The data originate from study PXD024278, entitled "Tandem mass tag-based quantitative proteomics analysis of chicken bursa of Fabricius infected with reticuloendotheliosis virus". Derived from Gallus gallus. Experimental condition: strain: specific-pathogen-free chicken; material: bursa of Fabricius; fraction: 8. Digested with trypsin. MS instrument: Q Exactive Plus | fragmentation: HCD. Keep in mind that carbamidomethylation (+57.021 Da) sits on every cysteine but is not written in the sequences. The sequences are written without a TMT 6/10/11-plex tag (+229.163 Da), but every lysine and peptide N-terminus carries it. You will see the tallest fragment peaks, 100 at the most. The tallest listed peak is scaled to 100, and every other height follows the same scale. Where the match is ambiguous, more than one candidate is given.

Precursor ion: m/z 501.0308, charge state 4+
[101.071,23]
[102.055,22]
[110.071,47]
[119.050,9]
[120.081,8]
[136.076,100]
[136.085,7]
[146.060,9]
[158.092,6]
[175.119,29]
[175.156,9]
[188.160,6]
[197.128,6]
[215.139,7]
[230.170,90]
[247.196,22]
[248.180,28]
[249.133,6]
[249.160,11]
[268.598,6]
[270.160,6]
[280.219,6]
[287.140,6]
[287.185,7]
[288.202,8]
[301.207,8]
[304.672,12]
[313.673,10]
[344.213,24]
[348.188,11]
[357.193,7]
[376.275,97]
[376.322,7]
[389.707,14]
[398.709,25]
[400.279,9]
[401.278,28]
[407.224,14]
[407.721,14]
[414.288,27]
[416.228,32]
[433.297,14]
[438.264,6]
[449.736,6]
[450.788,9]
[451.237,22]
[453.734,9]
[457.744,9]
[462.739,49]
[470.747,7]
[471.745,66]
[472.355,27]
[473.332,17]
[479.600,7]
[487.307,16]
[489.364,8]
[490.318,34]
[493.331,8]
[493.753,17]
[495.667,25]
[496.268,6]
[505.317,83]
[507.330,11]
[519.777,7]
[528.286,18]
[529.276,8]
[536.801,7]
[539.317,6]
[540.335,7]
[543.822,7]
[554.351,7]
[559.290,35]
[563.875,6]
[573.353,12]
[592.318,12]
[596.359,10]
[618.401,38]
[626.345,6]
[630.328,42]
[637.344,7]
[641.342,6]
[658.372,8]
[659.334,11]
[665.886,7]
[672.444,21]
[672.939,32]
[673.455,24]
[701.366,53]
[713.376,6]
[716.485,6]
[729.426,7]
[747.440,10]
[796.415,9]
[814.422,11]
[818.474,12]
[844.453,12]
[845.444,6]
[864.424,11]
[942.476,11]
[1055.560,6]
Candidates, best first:
#1 AHTSSTQLQAELEK: 99%
Elemental formula: C80[13C]8H147N21[15N]2O29
Precursor error: -0.2 ppm
Cleavages seen: 13 of 13
Protein match: SEC23-interacting protein (SEC23IP, A0A8V0XG70)
Precursor neutral mass: 2000.094 Da
Residues the ladder does not order: none
Peak assignments: 376.275 is y1, 505.317 is y2, 618.401 is y3, 747.440 is y4, 818.474 is y5, 301.207 is b1, 438.264 is b2, 539.317 is b3, 270.160 is b3^2, 626.345 is b4, 313.673 is b4^2, 713.376 is b5, 357.193 is b5^2, 814.422 is b6, 407.721 is b6^2, 942.476 is b7, 471.745 is b7^2, 1055.560 is b8, 528.286 is b8^2, 592.318 is b9^2, 487.307 is y2-H2O, 729.426 is y4-H2O, 304.672 is b4-H2O^2, 348.188 is b5-H2O^2, 796.415 is b6-H2O, 398.709 is b6-H2O^2, 462.739 is b7-H2O^2, 519.777 is b8-NH3^2, 101.071 is imm(Q), 102.055 is imm(E), 110.071 is imm(H), 230.170 is tag ion